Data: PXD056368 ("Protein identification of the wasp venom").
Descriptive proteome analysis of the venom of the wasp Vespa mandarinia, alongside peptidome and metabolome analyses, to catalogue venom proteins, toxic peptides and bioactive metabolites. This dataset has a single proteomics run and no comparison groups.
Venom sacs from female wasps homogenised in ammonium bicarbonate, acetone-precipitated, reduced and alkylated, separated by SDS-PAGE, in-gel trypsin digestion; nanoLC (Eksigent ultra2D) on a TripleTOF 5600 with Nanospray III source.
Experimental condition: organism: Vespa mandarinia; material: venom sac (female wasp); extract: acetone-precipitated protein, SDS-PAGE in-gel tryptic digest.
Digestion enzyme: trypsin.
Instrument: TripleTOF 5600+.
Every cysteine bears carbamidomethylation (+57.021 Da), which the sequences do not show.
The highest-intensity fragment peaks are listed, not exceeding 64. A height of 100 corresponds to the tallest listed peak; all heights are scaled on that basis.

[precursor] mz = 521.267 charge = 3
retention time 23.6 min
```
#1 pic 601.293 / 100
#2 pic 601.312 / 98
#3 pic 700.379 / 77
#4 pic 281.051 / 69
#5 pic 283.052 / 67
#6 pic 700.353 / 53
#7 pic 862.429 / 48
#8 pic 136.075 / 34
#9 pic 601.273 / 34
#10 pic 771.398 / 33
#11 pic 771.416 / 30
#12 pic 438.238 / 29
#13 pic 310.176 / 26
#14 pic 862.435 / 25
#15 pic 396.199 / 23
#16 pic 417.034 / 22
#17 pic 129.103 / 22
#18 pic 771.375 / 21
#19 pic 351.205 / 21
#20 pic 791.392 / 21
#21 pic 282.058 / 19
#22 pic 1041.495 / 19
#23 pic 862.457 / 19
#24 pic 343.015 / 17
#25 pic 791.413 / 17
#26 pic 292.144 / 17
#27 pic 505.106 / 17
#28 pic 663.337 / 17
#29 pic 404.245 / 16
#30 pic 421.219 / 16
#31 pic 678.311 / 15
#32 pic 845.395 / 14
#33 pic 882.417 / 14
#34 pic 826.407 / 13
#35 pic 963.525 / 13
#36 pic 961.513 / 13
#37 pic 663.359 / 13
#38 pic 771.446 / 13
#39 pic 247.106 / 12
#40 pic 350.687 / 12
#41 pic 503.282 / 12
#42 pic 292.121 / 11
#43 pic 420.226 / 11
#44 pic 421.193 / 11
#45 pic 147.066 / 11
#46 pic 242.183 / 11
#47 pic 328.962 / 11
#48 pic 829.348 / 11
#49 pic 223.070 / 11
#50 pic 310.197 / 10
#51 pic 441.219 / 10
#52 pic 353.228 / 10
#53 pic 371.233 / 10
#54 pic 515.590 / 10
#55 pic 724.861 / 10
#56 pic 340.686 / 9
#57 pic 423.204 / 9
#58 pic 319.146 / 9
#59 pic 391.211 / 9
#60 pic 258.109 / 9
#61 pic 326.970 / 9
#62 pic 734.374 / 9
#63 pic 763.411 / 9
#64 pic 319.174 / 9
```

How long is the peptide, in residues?
It contains 12 residues.

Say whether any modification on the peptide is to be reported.
No, none.

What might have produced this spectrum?
LKEYEQAVYQYK, probability 99%

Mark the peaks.
y1-H2O (129.103), immonium Y (136.075), b2 (242.183), y2 (310.176), y5 2+ (350.687), b3 (371.233), b6 2+ (396.199), y3-H2O (420.226), b7-NH3 2+ (423.204), y3 (438.238), p-NH3 3+ (515.590), y4 (601.293), b5 (663.337), y5 (700.379), y11 2+ (724.861), y6 (771.398), b6 (791.392), b7-NH3 (845.395), b7 (862.429), b8 (961.513)